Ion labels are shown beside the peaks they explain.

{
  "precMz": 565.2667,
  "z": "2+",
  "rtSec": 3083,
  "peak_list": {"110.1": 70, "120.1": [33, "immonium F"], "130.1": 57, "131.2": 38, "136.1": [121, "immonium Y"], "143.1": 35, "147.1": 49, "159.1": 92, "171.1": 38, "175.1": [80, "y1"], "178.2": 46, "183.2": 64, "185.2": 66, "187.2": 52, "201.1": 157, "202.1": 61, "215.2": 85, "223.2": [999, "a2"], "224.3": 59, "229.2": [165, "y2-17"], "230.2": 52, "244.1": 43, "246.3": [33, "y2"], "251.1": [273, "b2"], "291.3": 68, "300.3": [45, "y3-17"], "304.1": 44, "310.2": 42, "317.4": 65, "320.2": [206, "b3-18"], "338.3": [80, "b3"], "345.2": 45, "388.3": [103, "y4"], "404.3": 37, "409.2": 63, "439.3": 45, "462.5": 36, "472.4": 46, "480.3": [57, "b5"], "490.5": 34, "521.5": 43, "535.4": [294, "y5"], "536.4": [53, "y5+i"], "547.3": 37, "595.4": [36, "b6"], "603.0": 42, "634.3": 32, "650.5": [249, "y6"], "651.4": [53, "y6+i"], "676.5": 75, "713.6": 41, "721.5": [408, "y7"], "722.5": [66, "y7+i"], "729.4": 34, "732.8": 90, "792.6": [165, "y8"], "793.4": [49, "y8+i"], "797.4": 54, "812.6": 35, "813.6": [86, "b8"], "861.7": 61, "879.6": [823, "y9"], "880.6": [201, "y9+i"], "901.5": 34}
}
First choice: SYSAADFAAAR (almost certain)
Chemical formula: C49H72N14O17
Precursor error: -1.0 ppm
Intensity explained: 68%
Backbone bonds with an ion: 9 of 10
Protein: 6-aminohexanoate-cyclic-dimer hydrolase (DR_0235, Q9RXS1)
Species: Deinococcus radiodurans
Measured neutral mass: 1128.519 Da
Stretches of unproven order: S1-Y2

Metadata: Digestion of the proteins employed trypsin. The peptide ions were fragmented by HCD. Expect fragment mass errors of up to 0.5 m/z.